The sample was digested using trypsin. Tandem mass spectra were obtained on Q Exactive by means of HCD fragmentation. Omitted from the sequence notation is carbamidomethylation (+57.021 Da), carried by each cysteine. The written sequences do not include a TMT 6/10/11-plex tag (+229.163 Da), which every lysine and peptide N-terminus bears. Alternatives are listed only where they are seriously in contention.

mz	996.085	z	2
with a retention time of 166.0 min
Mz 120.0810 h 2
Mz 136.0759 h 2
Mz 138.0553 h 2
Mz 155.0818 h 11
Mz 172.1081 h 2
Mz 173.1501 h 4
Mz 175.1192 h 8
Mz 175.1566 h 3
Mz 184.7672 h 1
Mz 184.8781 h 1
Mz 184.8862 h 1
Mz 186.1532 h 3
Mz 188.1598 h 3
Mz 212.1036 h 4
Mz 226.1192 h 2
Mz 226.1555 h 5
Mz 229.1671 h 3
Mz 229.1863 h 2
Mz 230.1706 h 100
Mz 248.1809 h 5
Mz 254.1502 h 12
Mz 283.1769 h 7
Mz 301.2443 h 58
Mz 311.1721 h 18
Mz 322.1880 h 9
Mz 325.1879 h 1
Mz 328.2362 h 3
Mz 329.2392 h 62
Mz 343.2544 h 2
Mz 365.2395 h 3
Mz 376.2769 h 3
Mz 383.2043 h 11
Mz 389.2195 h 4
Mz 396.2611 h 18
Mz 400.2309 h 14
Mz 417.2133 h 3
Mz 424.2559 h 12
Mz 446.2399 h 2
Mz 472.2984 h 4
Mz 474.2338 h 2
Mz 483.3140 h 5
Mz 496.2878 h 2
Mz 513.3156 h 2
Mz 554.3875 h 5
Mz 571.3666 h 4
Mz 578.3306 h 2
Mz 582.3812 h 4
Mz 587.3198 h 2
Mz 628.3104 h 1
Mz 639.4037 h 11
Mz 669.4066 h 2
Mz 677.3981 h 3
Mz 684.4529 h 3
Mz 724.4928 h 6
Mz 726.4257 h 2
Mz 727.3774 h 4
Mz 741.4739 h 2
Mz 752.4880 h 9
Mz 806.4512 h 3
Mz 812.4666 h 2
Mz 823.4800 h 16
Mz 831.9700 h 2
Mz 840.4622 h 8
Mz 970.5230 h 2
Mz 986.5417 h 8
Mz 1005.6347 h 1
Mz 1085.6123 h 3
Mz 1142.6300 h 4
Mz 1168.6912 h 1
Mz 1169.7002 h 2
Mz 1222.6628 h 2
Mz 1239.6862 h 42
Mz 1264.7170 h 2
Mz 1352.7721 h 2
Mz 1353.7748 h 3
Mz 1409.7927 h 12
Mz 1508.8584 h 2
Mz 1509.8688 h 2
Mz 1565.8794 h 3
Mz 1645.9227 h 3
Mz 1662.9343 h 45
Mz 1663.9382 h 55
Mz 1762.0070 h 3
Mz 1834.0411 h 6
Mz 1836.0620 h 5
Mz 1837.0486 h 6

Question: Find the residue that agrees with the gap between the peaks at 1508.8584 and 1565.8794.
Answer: The gap equals 57.0210 and corresponds to glycine (G), which has a residue mass of 57.0215.

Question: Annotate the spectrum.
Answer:
  175.1192 y1 +R
  400.2309 y4 +PGA
  513.3156 y5 +L
  669.4066 y7 +GV
  726.4257 y8 +G
  823.4800 y9 +P
  986.5417 y10 +Y
  1085.6123 y11 +V
  1142.6300 y12 +G
  1239.6862 y13 +P
  1352.7721 y14 +L
  1409.7927 y15 +G
  1508.8584 y16 +V
  1565.8794 y17 +G
  1662.9343 y18 +P
  831.9700 y18^2
  329.2392 b1 +V
  483.3140 b3 +PG
  582.3812 b4 +V
  639.4037 b5 +G
  752.4880 b6 +L
  1005.6347 b9 +PGV
  1168.6912 b10 +Y
  383.2043 y4-NH3
  496.2878 y5-NH3
  806.4512 y9-NH3
  1222.6628 y13-NH3
  1645.9227 y18-NH3
  301.2443 a1
  554.3875 a4
  724.4928 a6
  155.0818 int PG
  212.1036 int PGG
  226.1192 int PGA
  254.1502 int PGV
  311.1721 int PGVG
  325.1879 int GLPG
  417.2133 int PGVY
  424.2559 int PGVGL
  136.0759 Y immonium
  230.1706 whole tag
  1353.7748 y14 13C
  1509.8688 y16 13C
  1663.9382 y18 13C

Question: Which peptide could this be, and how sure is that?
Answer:
1) VPGVGLPGVYPGGVLPGAR	0.99

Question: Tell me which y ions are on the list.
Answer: y1, y4, y5, y7, y8, y9, y10, y11, y12, y13, y14, y15, y16, y17 and y18.

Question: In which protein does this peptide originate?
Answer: Elastin (ELN, P15502), residues 141 to 159.

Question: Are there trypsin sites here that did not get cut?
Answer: None were missed.

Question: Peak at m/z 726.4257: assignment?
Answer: m/z 726.4257 represents y8, namely the last 8 residues (GGVLPGAR), charge 1+.